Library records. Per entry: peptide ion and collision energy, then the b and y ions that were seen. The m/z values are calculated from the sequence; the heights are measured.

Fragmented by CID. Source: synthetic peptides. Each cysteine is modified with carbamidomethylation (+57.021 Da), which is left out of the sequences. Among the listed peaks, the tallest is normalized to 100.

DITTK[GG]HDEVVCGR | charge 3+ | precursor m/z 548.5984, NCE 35
175.119 2 y_1
196.589 1 y_3(2+)
229.118 8 b_2
246.123 1 y_4(2+)
295.658 2 y_5(2+)
330.166 4 b_3
392.171 8 y_3
405.709 1 b_6(2+)
431.214 1 b_4
463.222 4 b_7(2+)
486.222 10 y_8(2+)
491.239 22 y_4
527.744 15 b_8(2+)
577.278 13 b_9(2+)
590.308 7 y_5
607.291 13 y_9(2+)
626.812 5 b_10(2+)
657.815 16 y_10(2+)
673.352 2 b_5
706.827 12 b_11(2+)
708.338 100 y_11(2+)
719.350 3 y_6
764.880 3 y_12(2+)
834.377 2 y_7
925.437 3 b_7
971.436 1 y_8

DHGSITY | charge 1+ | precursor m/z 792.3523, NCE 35
253.093 10 b_2
283.129 5 y_2
310.115 8 b_3
397.147 15 b_4
510.231 39 b_5
540.266 7 y_5
611.278 100 b_6
677.325 10 y_6

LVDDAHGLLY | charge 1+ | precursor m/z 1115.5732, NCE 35
602.330 9 y_5
651.310 17 b_6
673.367 6 y_6
708.331 21 b_7
788.394 5 y_7
821.415 74 b_8
903.421 5 y_8
934.499 100 b_9

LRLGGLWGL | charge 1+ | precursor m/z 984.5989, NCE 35
375.203 5 y_3
383.277 3 b_3
440.298 3 b_4
497.319 4 b_5
610.404 3 b_6
715.414 4 y_7
796.483 7 b_7
853.504 30 b_8
871.515 100 y_8

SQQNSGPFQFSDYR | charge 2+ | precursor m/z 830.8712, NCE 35
338.182 53 y_2
344.156 10 b_3
453.209 14 y_3
458.199 10 b_4
481.722 2 y_7(2+)
540.241 49 y_4
545.231 20 b_5
558.759 2 y_9(2+)
602.253 10 b_6
659.297 14 y_11(2+)
687.310 100 y_5
723.326 81 y_12(2+)
787.355 16 y_13(2+)
815.368 37 y_6
846.374 6 b_8
962.437 3 y_7
974.433 37 b_9
1059.489 66 y_8
1116.511 96 y_9
1121.501 21 b_10
1203.543 46 y_10
1208.533 7 b_11
1317.586 42 y_11
1323.560 36 b_12
1445.644 11 y_12
1486.623 10 b_13

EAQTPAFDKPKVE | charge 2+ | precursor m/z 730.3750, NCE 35
247.129 2 y_2
329.146 7 b_3
375.224 2 y_3
430.193 30 b_4
431.737 2 y_7(2+)
467.256 1 y_8(2+)
472.277 20 y_4
515.782 18 y_9(2+)
527.246 2 b_5
566.306 16 y_10(2+)
598.283 7 b_6
600.372 27 y_5
630.335 4 y_11(2+)
656.848 36 b_12(2+)
665.854 14 y_12(2+)
715.398 12 y_6
745.352 2 b_7
862.467 10 y_7
933.504 5 y_8
1030.557 100 y_9
1085.526 1 b_10
1131.604 15 y_10
1213.621 6 b_11

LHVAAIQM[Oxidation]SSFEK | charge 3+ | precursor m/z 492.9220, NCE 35
147.113 3 y_1
175.613 2 b_3(2+)
211.132 2 b_4(2+)
246.650 1 b_5(2+)
251.150 7 b_2
276.155 5 y_2
299.148 2 y_5(2+)
303.192 25 b_6(2+)
350.219 4 b_3
367.221 58 b_7(2+)
372.665 20 y_6(2+)
421.256 12 b_4
423.224 9 y_3
436.695 86 y_7(2+)
440.739 61 b_8(2+)
484.255 50 b_9(2+)
492.293 2 b_5
510.256 20 y_4
527.771 5 b_10(2+)
528.755 6 y_9(2+)
564.274 5 y_10(2+)
597.288 61 y_5
601.305 11 b_11(2+)
605.377 88 b_6
613.808 15 y_11(2+)
665.827 43 b_12(2+)
682.337 6 y_12(2+)
733.436 19 b_7
744.323 100 y_6
872.382 15 y_7